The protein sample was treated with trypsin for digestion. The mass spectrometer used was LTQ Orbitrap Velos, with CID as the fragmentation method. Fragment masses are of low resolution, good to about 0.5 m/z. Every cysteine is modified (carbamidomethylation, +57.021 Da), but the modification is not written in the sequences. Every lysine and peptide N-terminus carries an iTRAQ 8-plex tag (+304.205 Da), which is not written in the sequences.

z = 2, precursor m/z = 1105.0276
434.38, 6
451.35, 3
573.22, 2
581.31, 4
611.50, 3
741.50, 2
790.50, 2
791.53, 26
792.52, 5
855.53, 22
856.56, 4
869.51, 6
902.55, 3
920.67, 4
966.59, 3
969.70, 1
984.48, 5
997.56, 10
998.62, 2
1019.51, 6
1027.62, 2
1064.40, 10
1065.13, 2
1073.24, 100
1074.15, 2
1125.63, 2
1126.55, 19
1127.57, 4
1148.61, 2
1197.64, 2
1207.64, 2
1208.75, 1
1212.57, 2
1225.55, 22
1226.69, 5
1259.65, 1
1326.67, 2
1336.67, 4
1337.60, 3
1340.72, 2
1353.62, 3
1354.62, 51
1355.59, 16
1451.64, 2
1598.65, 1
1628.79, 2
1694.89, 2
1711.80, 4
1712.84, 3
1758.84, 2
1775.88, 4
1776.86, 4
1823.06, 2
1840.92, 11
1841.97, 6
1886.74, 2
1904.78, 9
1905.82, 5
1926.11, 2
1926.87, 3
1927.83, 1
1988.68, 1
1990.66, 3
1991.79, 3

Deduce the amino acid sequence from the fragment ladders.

The precursor appears at m/z 1105.0276 with charge 2+; its neutral mass is 2208.041 Da.

y series, read from the C-terminus, beginning at water plus a proton (19.018):
y1 451.35: +432.33 = K(+304.21)
y2 611.50: +160.15 = C(+57.02)
y4 855.53: +244.03 = possibly D + E, or F + P, or L/I + M, or M(+15.99) + P (order not shown)
y5 984.48: +128.95 = E
y7 1212.57: +228.09 = possibly D + L/I, or E + V, or M + P, or N + N (order not shown)
y(n) 1775.88: +563.31 = possibly K(+304.21) + M (order not shown)
Difference between MH+ and the last y ion: 433.17 = E with the terminal +304.21

b series | from N-terminus | start H+ (1.007):
b2 581.31: +580.30 = possibly E + F, or E + M(+15.99), or L/I + Y, after taking off the terminal +304.21 (order not shown)
b4 869.51: +288.20 = possibly C(+57.02) + Q (order not shown)
b5 997.56: +128.05 = Q
b6 1126.55: +128.99 = E
b7 1225.55: +99.00 = V
b8 1354.62: +129.07 = E

From b 581.31, y 1775.88 and the neutral mass: 147.13 = F

That gives EF{288.20}QEVE{244.03}CK; these steps do not settle the rest.

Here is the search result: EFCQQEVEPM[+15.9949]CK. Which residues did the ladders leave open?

- C[+57.0215]Q: calculated 288.089, observed 288.20
- PM[+15.9949]: calculated 244.088, observed 244.03
The whole peptide comes to 2208.047 Da, against 2208.041 measured.

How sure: 0.99
Ions assigned:
1354.62	b8
855.53	y4
1225.55	b7
1126.55	b6
1355.59	b8 iso1
997.56	b5
869.51	b4
1226.69	b7 iso1
984.48	y5
1775.88	y11
1336.67	b8-18
856.56	y4 iso1
1776.86	y11 iso1
1127.57	b6 iso1
581.31	b2
451.35	y1
966.59	y5-18
611.50	y2
998.62	b5 iso1
1212.57	y7
1197.64	a7
1207.64	b7-18